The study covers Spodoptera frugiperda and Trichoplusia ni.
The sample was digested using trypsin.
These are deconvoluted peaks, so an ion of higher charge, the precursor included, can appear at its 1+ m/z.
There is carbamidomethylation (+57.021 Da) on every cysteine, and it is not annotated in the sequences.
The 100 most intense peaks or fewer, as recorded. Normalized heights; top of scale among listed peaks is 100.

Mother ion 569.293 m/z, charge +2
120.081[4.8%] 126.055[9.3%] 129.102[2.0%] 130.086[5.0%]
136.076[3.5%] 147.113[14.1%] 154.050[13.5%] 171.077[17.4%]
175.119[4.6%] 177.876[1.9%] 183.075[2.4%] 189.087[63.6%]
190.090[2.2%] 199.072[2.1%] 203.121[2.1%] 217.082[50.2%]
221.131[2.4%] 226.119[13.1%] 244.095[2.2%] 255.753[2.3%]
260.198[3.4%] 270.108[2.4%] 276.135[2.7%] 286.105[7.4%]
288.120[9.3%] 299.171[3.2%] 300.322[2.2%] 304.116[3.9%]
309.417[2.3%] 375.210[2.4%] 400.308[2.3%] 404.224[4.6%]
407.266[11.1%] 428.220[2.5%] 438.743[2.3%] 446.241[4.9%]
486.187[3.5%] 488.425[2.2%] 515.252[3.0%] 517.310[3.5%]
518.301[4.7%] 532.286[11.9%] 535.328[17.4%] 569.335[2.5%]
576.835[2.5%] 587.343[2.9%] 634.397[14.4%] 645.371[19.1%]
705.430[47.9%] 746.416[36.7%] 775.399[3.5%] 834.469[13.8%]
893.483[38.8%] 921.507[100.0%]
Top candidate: SESEAVQFIK
Confidence: 99%
Bond coverage: 8 of 9
From protein: NADPH--cytochrome P450 reductase (LOC113507001, A0A7E5WXT0)
Position in protein: 664-673
Taxon: Trichoplusia ni
Residues the ladder does not order: S1-E2
Peak labels:
147.113  y1
260.198  y2
407.266  y3
535.328  y4
634.397  y5
705.430  y6
834.469  y7
921.507  y8
217.082  b2
304.116  b3
129.102  y1-18
130.086  y1-17
518.301  y4-17
199.072  b2-18
286.105  b3-18
486.187  b5-18
189.087  a2
270.108  internal-SEA-18
276.135  internal-QF
288.120  internal-SEA
299.171  internal-AVQ
446.241  internal-AVQF
120.081  Imm-F
190.090  a2 iso1